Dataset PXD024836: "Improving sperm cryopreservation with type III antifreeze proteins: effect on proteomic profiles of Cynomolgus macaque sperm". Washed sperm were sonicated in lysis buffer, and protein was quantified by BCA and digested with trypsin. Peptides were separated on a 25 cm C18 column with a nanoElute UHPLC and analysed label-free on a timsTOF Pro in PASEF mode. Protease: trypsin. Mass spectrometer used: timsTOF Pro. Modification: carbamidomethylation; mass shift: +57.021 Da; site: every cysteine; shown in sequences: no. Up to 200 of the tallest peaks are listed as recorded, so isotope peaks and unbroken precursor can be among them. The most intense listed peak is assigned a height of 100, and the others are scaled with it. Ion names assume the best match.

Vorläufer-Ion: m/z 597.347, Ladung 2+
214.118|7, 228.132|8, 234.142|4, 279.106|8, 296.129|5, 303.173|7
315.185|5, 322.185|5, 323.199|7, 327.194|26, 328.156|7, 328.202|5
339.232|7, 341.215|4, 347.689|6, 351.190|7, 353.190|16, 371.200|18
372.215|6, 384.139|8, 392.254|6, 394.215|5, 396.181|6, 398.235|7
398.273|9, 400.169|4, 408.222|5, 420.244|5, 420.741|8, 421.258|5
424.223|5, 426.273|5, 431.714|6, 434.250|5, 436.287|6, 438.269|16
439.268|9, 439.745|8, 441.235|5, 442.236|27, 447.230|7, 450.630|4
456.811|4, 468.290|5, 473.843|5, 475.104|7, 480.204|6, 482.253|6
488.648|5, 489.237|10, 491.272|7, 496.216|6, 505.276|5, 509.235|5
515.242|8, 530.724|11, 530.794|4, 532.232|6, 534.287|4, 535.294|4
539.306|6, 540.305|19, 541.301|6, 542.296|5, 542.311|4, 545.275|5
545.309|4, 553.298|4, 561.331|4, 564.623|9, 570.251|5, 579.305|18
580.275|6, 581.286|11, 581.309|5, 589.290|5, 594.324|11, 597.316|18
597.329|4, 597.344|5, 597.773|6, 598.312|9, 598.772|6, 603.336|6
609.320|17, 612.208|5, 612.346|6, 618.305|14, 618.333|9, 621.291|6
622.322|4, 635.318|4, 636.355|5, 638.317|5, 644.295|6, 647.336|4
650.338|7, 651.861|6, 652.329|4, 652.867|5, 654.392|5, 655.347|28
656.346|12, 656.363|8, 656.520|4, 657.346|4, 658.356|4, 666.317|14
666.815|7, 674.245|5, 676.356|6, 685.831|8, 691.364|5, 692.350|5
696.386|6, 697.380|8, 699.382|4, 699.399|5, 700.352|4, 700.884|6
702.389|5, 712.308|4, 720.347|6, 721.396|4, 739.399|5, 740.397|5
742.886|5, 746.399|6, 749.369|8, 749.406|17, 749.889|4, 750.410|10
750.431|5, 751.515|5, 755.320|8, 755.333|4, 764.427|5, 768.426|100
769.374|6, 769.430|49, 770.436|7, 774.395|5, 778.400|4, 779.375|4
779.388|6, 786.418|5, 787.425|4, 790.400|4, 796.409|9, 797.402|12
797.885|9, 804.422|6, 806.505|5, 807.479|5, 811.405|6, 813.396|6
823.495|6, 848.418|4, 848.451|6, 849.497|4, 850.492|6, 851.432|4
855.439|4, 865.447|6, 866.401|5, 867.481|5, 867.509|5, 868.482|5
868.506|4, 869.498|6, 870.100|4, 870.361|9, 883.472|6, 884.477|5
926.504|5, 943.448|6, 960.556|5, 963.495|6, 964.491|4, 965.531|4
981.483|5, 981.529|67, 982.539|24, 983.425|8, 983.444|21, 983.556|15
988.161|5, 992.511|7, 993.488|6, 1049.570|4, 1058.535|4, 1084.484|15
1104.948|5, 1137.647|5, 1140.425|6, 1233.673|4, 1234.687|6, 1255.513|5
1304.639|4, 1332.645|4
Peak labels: 234.142 (y(2)), 327.194 (b(3)), 353.190 (y(3)-H2O), 371.200 (y(3)), 398.235 (int LNVA), 424.223 (y(4)-H2O), 434.250 (y(8)++), 442.236 (y(4)), 491.272 (y(9)++), 539.306 (y(10)-NH3++), 541.301 (y(5)), 597.344 (parent++), 638.317 (y(6)-NH3), 655.347 (y(6)), 656.346 (y(6) isotope), 657.346 (y(6) 2nd isotope), 768.426 (y(7)), 769.430 (y(7) isotope), 770.436 (y(7) 2nd isotope), 823.495 (b(8)), 960.556 (b(9)), 981.529 (y(9)), 982.539 (y(9) isotope)
Ranked matches:
  VINVLNVAHSK | confident, 99%
PTMs: none
Molecular formula: C53H92N16O15
Monoisotopic mass: 1192.6928 Da
Share of listed intensity explained: 28%
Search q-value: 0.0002
Neutral mass: 1192.679 Da
Order not shown by the fragments: V1-I2, S10-K11